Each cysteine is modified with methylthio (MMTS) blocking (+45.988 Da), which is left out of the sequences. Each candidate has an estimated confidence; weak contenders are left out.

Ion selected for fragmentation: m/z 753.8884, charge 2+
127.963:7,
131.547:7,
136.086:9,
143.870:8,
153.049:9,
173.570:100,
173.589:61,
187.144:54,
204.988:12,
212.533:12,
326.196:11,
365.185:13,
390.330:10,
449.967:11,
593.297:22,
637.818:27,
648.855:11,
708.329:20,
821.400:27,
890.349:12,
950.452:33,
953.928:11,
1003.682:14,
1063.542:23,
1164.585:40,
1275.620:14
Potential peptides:
1) TLQTLEIDLDSMK (prob. 99%)
Calculated monoisotopic mass: 1505.7647 Da | Intensity explained: 47% | Backbone bonds with an ion: 7 of 12 | Protein match: Keratin, type I cytoskeletal 18 (Krt18, P05784) | Order taken from the database: T1-Q3, L9-D10, S11-K13
Labelled peaks: 365.185 y3, 593.297 y5, 708.329 y6, 821.400 y7, 950.452 y8, 1063.542 y9, 1164.585 y10, 1275.620 y11-NH3, 637.818 y11-H2O(2+), 187.144 a2

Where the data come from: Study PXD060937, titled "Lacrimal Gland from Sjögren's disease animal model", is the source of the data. The biological material was derived from Mus musculus. Recorded for this sample: material: lacrimal gland; strain: NOR/LtJ (NOD-derived); health: Sjögren's disease model (dry eye); time: 38 weeks of age; extract: urea lysate, S-Trap tryptic digest. Cleavage enzyme: trypsin. Precursors were fragmented using HCD; instrument: Orbitrap Fusion ETD.